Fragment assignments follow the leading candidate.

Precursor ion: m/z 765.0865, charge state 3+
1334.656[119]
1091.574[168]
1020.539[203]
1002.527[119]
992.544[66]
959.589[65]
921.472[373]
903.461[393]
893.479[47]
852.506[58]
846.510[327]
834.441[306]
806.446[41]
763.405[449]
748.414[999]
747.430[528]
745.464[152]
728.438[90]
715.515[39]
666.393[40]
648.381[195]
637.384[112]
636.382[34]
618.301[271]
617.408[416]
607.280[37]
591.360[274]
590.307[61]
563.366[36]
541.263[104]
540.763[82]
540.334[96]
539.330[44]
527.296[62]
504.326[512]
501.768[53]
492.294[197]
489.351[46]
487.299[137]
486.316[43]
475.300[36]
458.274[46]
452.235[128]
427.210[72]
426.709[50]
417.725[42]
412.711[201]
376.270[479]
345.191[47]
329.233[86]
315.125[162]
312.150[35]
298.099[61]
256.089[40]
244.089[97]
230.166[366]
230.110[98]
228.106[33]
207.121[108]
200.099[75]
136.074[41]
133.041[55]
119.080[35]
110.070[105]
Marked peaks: y1 = 376.270; y2 = 504.326; y3 = 617.408; y4 = 745.464; y5 = 846.510; y6 = 959.589; b1 = 329.233; b2 = 492.294; b3 = 591.360; b4 = 648.381; b5 = 763.405; b6 = 834.441; b7 = 921.472; b8 = 1020.539; b9 = 1091.574; b11 = 1334.656; y2-H2O = 486.316; y2-NH3 = 487.299; y4-NH3 = 728.438; b7-H2O = 903.461; b8-H2O = 1002.527; a3 = 563.366; a6 = 806.446; a7 = 893.479; a8 = 992.544; internal AQ = 200.099; internal TQ = 230.110; internal QD = 244.089; internal AQD = 315.125; imm Y = 136.074; cleaved tag = 230.166
Candidates:
#1 [TMT6plex]-VYVGN[Deamidated]ASVAQDITQLQK[TMT6plex] (confidence 0.99)
Mods: a TMT 6/10/11-plex tag on the N-terminus, deamidation on N5 and a TMT 6/10/11-plex tag on K17
Calculated monoisotopic mass: 2292.2731 Da
Explained intensity: 62%
Backbone bonds with an ion: 15 of 16
From protein: Dual specificity protein phosphatase 3 (Dusp3, Q9D7X3)
Location: 37-53
Species: Mus musculus
Order not fixed by the main ion series: Q10-D11

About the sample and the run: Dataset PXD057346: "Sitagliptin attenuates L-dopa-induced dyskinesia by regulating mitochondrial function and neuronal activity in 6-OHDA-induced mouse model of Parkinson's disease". This one is from Mus musculus. Experimental condition: run type: fraction series; material: striatum; mixed conditions: vehicle + L-dopa and sitagliptin + L-dopa; fraction: fraction 03. Protease for the digest: trypsin. The instrument was Orbitrap Exploris 240, and the fragmentation method was HCD.